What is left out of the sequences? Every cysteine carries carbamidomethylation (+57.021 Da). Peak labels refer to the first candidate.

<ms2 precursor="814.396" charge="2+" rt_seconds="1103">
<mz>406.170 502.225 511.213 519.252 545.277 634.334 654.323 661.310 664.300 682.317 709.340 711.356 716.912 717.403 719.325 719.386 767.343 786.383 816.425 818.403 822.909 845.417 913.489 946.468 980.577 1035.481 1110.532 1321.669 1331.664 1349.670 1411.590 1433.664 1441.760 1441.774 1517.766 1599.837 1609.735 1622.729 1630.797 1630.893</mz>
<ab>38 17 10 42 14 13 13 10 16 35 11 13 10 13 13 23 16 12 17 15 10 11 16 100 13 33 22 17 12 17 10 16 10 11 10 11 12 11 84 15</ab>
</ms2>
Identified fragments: 946.468: y(8) | 406.170: b(3) +YNQ | 519.252: b(4) +L | 682.317: b(5) +Y | 502.225: b(4)-17 | 664.300: b(5)-18 | 654.323: a(5)
Proposed peptide: YNQLYPEFGNLNR, 0.90
PTMs: none | Formula: C74H106N20O22 | Theoretical neutral mass: 1626.7791 Da | Matched intensity: 33% | Bond coverage: 3 of 12 | From protein: Ribonuclease (Amuc_0280, B2UMR6) | Taxon: Akkermansia muciniphila | Measured neutral mass: 1626.777 Da

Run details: The origin of the sample is Akkermansia muciniphila ATCC BAA-835. Sample details: strain: ATCC BAA-835; treatment: monoculture; medium: BHI base medium; material: cell pellet; time: 24 h. Proteins were subjected to digestion with trypsin. MS instrument: timsTOF Pro.